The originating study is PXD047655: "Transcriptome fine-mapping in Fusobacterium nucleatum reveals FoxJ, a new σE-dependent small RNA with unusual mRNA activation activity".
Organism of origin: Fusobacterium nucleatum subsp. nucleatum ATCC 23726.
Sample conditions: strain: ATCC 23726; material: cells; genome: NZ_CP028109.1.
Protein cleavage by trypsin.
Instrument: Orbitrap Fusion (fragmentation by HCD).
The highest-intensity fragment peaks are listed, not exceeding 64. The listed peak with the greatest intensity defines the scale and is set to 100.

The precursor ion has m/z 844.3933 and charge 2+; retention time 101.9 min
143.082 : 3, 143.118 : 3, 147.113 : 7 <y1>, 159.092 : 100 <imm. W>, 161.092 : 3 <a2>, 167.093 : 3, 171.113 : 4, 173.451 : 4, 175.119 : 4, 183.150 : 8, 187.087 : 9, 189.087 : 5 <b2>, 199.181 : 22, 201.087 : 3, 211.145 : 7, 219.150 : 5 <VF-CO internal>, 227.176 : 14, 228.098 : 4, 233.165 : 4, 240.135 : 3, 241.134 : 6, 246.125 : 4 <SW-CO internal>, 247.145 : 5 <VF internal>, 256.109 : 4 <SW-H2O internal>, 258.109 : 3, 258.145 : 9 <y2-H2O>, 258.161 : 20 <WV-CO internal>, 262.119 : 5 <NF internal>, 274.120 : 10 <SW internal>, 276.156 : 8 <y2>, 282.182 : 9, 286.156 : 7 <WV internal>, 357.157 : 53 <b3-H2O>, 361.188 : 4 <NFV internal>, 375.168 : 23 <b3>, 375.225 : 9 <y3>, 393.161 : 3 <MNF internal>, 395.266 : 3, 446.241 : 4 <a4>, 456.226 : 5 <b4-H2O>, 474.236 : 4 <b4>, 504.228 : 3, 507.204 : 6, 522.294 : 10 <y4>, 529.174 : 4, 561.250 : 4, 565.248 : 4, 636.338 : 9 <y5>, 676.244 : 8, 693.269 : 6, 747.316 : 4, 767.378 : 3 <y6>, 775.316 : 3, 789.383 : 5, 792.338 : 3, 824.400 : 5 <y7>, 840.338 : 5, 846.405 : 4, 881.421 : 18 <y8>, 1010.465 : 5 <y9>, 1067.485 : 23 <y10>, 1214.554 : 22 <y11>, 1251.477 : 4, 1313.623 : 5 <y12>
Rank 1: TSWVFGEGGMNFVEK (very strong, 99%)
Modifications: none
Elemental formula: C77H110N18O23S
Error: +0.5 ppm
Bond coverage: 13 of 14
Source protein: dTDP-4-dehydrorhamnose reductase (rfbD, D5RFH7)
Species: Fusobacterium nucleatum
Measured neutral mass: 1686.772 Da
Residues the ladder does not order: T1-S2